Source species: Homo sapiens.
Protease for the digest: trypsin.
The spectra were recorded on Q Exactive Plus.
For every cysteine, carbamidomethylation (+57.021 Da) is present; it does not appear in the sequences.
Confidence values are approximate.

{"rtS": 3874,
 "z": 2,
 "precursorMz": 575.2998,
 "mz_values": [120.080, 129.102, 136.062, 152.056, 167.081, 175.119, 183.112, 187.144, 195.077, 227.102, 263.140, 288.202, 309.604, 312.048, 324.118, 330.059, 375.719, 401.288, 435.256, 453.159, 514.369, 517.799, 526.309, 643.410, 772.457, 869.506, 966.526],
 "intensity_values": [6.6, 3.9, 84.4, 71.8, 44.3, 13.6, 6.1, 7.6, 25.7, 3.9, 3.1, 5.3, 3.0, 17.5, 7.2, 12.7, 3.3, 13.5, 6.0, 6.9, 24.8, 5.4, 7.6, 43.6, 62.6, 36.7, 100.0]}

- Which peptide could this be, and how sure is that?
  LS(ph)PEELLLR
Confidence: 0.99
Other possibilities: none found

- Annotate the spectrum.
    772.457 y_6
  643.410 y_5
  869.506 y_7
  514.369 y_4
  175.119 y_1
  401.288 y_3
  526.309 prec-H3PO4++
  183.112 b_2-H3PO4
  435.256 y_7++
  288.202 y_2

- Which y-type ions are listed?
  y1, y2, y3, y4, y5, y6 and y7.

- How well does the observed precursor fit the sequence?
  The calculated m/z comes out at 575.2994, for an error of +0.7 ppm.

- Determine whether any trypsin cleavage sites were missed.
  No site was missed.

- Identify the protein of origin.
  Plastin-1 (PLS1, Q14651), residues 266 to 274; number of other genes with the same peptide: 2.